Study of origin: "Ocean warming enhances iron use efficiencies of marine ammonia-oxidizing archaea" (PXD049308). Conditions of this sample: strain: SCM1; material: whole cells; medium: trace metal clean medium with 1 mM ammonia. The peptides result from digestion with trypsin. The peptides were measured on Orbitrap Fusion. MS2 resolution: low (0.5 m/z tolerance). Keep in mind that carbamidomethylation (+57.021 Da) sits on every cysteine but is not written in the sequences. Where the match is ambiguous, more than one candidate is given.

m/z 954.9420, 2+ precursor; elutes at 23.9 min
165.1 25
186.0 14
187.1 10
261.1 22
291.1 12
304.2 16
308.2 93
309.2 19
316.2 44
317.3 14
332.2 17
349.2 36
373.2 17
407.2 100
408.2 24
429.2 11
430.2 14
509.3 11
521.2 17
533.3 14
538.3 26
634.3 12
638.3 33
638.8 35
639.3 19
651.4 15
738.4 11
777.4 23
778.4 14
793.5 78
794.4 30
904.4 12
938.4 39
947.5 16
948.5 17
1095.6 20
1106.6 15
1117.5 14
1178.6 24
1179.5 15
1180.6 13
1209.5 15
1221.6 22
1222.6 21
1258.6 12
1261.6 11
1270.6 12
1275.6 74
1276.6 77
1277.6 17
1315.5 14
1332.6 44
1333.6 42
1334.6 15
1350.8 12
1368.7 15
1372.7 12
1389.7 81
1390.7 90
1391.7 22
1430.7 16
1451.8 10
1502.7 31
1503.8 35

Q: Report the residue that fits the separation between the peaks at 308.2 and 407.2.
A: gap=99.0; residue=valine (V); residue mass=99.1

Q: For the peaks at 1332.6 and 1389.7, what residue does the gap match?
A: gap=57.1; residue=glycine (G); residue mass=57.0

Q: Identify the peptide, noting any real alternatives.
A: FCVIGGPPCQPYSNANK
P(correct): 99%

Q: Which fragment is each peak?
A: {"y2": 261.1, "b2-NH3": 291.1, "b2": 308.2, "y3": 332.2, "b3": 407.2, "b3 M+1": 408.2, "y4-NH3": 429.2, "y5": 533.3, "b6": 634.3, "y11^2+": 638.8, "y7": 793.5, "y7 M+1": 794.4, "y8-NH3": 904.4, "y10": 1178.6, "y10 M+1": 1179.5, "y11-NH3": 1258.6, "y11": 1275.6, "y12": 1332.6, "y12 M+1": 1333.6, "y13": 1389.7, "y14": 1502.7, "y14 M+1": 1503.8}

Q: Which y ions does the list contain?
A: y2, y3, y5, y7, y10, y11, y12, y13 and y14.

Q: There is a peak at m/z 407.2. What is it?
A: Ion b3 is the peak at m/z 407.2: the first 3 residues (FCV), charge 1+.

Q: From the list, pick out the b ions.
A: b2, b3 and b6.